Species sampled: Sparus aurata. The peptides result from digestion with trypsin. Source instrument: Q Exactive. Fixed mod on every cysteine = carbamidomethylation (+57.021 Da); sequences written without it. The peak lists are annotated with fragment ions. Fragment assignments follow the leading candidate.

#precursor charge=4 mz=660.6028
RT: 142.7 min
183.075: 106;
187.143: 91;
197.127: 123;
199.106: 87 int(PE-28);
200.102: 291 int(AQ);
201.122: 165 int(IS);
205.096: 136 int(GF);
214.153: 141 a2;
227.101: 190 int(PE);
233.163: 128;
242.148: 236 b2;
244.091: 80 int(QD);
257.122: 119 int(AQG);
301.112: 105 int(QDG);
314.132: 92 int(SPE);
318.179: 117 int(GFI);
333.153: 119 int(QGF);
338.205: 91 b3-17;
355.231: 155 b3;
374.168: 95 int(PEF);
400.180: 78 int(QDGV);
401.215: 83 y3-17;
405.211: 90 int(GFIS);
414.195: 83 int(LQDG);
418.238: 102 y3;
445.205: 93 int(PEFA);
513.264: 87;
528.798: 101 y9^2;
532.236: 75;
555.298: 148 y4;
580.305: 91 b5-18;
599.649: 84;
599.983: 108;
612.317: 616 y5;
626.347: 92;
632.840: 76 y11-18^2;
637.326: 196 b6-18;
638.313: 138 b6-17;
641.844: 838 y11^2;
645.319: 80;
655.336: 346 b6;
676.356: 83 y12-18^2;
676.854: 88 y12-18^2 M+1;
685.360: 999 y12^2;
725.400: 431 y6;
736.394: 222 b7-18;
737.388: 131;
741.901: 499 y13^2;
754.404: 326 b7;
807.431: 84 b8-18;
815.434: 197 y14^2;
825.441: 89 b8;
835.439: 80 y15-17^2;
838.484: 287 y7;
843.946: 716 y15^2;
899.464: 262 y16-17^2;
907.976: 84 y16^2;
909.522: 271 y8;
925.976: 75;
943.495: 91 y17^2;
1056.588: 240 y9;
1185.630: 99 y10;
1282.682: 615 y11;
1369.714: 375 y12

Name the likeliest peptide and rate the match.
QLLQDGVAQGFISPEFALLGHRDK (almost certain, 99%)

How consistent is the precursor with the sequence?
Since the calculated m/z is 660.6040, the error works out to -1.8 ppm.

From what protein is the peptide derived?
Peptidoglycan recognition protein 5 (pglyrp5, A0A671V1U8), residues 124 to 147.